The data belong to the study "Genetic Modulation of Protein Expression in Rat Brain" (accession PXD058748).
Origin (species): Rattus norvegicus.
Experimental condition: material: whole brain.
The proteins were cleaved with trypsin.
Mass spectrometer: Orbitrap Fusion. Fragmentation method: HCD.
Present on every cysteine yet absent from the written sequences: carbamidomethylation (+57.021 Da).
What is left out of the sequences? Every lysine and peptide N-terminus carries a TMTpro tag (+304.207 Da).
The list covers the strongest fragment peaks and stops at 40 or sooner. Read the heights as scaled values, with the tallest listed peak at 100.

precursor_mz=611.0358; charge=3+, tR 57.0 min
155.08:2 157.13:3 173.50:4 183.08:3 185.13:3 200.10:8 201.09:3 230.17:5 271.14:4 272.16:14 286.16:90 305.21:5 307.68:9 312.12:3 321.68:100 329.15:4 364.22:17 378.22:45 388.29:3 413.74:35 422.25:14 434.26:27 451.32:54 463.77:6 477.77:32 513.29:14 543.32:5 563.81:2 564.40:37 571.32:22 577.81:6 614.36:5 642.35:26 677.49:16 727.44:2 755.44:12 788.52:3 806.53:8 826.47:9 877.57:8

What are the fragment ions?
y1 451.32; y2 564.40; y3 677.49; y4 806.53; y5 877.57; b1 434.26; b2 571.32; b2 2+ 286.16; b3 642.35; b3 2+ 321.68; b4 755.44; b4 2+ 378.22; b5 826.47; b5 2+ 413.74; b6 2+ 477.77; b7 2+ 513.29; b8 2+ 577.81; y4-H2O 788.52; a2 543.32; a3 614.36; a4 727.44; int AL-CO 157.13; int AE-H2O 183.08; int AL 185.13; int AQ 200.10; int AE 201.09; int AQA 271.14; int QAE 329.15; intact tag 305.21

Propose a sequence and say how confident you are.
EHALAQAELLK (near certain)